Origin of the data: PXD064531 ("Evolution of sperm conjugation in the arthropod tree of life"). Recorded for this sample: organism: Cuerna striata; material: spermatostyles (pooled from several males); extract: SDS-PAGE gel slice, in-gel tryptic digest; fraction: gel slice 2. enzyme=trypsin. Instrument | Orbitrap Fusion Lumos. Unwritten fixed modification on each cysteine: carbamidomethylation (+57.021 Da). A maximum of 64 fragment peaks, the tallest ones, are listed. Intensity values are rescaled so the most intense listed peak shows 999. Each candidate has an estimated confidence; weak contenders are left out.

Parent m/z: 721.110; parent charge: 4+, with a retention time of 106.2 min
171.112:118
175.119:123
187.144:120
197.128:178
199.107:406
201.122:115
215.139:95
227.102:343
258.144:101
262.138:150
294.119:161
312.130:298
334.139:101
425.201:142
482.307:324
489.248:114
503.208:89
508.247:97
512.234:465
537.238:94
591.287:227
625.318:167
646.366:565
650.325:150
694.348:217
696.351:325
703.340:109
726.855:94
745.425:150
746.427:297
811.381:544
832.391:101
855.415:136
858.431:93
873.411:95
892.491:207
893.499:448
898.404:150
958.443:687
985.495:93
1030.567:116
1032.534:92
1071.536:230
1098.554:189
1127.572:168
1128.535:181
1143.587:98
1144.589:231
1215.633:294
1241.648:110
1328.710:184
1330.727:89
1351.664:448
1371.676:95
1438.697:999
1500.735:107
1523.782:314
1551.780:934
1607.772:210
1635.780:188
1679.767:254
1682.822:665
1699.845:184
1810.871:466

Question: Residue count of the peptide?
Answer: It contains 26 residues.

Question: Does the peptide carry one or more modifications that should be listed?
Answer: None.

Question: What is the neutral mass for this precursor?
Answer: The expression (m/z − 1.00728) × 4 evaluates to 2880.411 Da.

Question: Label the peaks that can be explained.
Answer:
y_2 262.138
y_3 425.201
y_4 512.234
y_5 625.318
y_6 696.351
y_7 811.381
y_8 958.443
y_9 1071.536
b_3 312.130
b_5 508.247
b_7 694.348
b_11 1098.554
b_14 1438.697
b_15 1551.780
b_16 1682.822
b_17 1810.871
y_10-H2O^2+ 591.287
b_3-H2O 294.119
a_15 1523.782
IG internal 171.112
PV internal 197.128
IS internal 201.122
FDA internal 334.139

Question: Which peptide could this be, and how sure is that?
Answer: SSHPVSVPIGHPNEIMQIFDAISYDK
Reliability: near certain

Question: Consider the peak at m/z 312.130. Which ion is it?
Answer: Ion b_3 is the peak at m/z 312.130: the first 3 residues (SSH), charge 1+.

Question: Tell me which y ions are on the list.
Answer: y2, y3, y4, y5, y6, y7, y8 and y9.

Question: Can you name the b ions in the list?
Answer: b3, b5, b7, b11, b14, b15, b16 and b17.